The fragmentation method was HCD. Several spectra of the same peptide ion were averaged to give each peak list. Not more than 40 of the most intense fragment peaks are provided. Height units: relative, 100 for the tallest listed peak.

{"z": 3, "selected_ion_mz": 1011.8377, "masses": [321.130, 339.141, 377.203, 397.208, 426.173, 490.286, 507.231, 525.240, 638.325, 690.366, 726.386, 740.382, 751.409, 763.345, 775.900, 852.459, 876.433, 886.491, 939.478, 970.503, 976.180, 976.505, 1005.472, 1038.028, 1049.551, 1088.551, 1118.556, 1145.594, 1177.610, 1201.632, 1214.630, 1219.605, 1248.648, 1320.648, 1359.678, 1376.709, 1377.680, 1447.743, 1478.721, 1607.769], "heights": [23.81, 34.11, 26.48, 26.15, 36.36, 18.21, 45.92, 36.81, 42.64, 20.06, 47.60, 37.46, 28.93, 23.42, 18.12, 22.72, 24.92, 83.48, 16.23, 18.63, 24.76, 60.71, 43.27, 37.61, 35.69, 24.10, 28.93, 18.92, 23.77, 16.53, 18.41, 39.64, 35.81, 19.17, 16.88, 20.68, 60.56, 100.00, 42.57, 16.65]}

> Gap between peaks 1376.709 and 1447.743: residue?
The two peaks differ by 71.034; this matches alanine (A), residue mass 71.037.

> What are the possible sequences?
1. NSHSVIIT[+43.0058]PGYGM[+15.9949]AVAQAQYPVAEITEK: 99%

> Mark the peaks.
1447.743	y(13)
886.491	y(8)
507.231	b(5)-H2O
638.325	b(6)
525.240	b(5)
426.173	b(4)
1248.648	y(11)
339.141	b(3)
751.409	b(7)
377.203	y(3)
397.208	internal PVAE
321.130	b(3)-H2O
1177.610	y(10)
1376.709	y(12)
690.366	y(6)
1320.648	b(25)-NH3++
490.286	y(4)
1359.678	y(12)-NH3

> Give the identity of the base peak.
The ion y(13) gives the peak at m/z 1447.743; it corresponds to the last 13 residues (AQAQYPVAEITEK), charge 1+.